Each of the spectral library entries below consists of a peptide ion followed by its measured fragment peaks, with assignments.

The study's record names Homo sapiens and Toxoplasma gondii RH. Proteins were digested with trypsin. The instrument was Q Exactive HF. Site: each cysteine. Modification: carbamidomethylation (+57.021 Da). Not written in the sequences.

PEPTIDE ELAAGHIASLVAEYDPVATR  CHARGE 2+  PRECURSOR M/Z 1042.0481
'175.119': 1 (y1)
'308.170': 1 (int. GHI)
'450.247': 2
'526.305': 1 (y5-NH3)
'533.286': 4
'537.284': 1
'543.327': 53 (y5)
'546.236': 1
'551.296': 9 (a6)
'561.278': 7 (b6-H2O)
'579.289': 18 (b6)
'632.357': 1
'658.349': 2 (y6)
'664.389': 5
'674.360': 2 (b7-H2O)
'692.379': 10 (b7)
'704.368': 1 (b14-H2O^2+)
'735.417': 1 (a8)
'745.397': 2 (b8-H2O)
'763.413': 8 (b8)
'795.997': 2
'814.426': 3
'821.422': 8 (y7)
'832.434': 4 (b9-H2O)
'869.460': 2
'898.412': 3
'945.516': 5 (b10-H2O)
'950.460': 10 (y8)
'996.492': 5
'1021.500': 25 (y9)
'1033.522': 6 (parent-NH3^2+)
'1044.020': 10
'1120.564': 23 (y10)
'1233.651': 19 (y11)
'1320.681': 36 (y12)
'1391.716': 100 (y13)
'1504.804': 48 (y14)
Confidence: near certain

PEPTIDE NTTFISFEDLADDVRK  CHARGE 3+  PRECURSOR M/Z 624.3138
'120.081': 11 (imm. F)
'136.076': 8
'175.119': 6
'201.124': 6 (int. IS)
'233.165': 5
'249.124': 5 (int. TF)
'402.284': 18 (y3)
'498.281': 11
'508.288': 8
'517.311': 8 (y4)
'567.315': 7
'575.279': 8
'597.352': 14
'604.296': 6 (y10^2+)
'616.341': 5
'630.362': 7
'632.339': 22 (y5)
'637.331': 24
'647.816': 11 (y11^2+)
'662.306': 5
'668.389': 26
'680.389': 8
'689.357': 5
'703.379': 50 (y6)
'708.369': 55
'714.429': 13
'740.384': 12
'759.366': 5
'793.481': 6
'816.462': 34 (y7)
'821.453': 39
'831.452': 58
'850.452': 14
'892.484': 21
'931.485': 62 (y8)
'1017.533': 22
'1042.508': 11 (y9-H2O)
'1060.530': 52 (y9)
'1207.610': 23 (y10)
'1294.640': 100 (y11)
Confidence: near certain